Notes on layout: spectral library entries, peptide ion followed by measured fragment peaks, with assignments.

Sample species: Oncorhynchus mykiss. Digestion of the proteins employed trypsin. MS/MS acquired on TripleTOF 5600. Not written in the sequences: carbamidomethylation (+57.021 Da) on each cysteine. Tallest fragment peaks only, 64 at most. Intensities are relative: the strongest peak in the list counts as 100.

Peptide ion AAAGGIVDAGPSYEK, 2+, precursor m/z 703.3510
229.12	15	?
230.14	10	?
234.13	10	?
241.11	10	?
244.16	10	?
257.12	15	?
271.15	15	?
276.15	10	?
288.23	10	?
300.17	10	?
328.16	15	b5
369.23	10	?
370.20	10	?
370.25	10	?
405.18	10	internal-GPSY
441.23	10	?
467.22	10	?
486.67	10	?
498.19	10	?
501.25	10	?
531.70	10	?
553.70	15	?
623.30	25	y5
645.86	25	?
650.83	25	?
672.32	10	?
680.32	35	y6
751.37	35	y7
866.39	76	y8
871.47	10	?
878.47	10	?
904.47	10	?
945.47	10	?
965.46	100	y9
1046.50	10	?
1059.51	10	?
1078.54	10	y10
1132.51	10	?
1135.56	10	y11
1135.65	5	?
1192.60	35	y12
1193.65	10	?
1263.53	5	?
1263.62	20	y13
1310.51	5	?
1437.60	5	?
ID confidence: firm

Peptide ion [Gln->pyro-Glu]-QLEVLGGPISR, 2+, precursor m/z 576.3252
215.14	4	?
224.17	3	?
225.13	5	b2
228.13	3	?
229.14	3	?
277.15	4	?
284.14	3	?
290.21	3	?
296.16	3	?
326.17	5	a3
354.17	14	b3
412.22	5	?
425.24	18	?
435.23	4	b4-H2O
453.24	18	b4
472.30	4	?
512.24	4	?
529.31	12	y5
586.33	100	y6
587.32	9	?
650.38	4	?
699.41	46	y7
700.41	7	?
725.38	3	?
793.34	3	?
797.42	3	?
798.47	8	y8
842.21	3	?
881.38	1	?
881.44	1	?
936.51	10	?
1038.47	1	?
1038.52	1	?
1135.53	3	?
1334.43	1	?
1418.76	3	?
1429.65	1	?
1483.59	1	?
1499.74	1	?
1627.75	3	?
ID confidence: firm

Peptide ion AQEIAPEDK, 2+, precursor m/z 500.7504
200.10	11	?
210.02	7	?
226.14	11	?
243.13	7	?
244.13	7	y2-H2O
262.14	21	y2
319.16	15	?
329.15	19	b3
342.13	18	?
420.22	33	?
421.21	15	?
456.22	11	y8-H2O++
488.23	50	y4
559.28	29	y5
575.29	7	?
580.19	10	?
585.30	11	?
655.30	7	?
670.38	11	?
672.36	26	y6
699.28	7	?
771.25	11	?
783.39	18	y7-H2O
787.24	51	?
788.23	68	?
801.40	100	y7
802.39	7	?
856.52	12	?
863.41	7	?
894.39	7	?
901.33	9	?
912.40	7	?
1024.46	4	?
1185.40	4	?
ID confidence: firm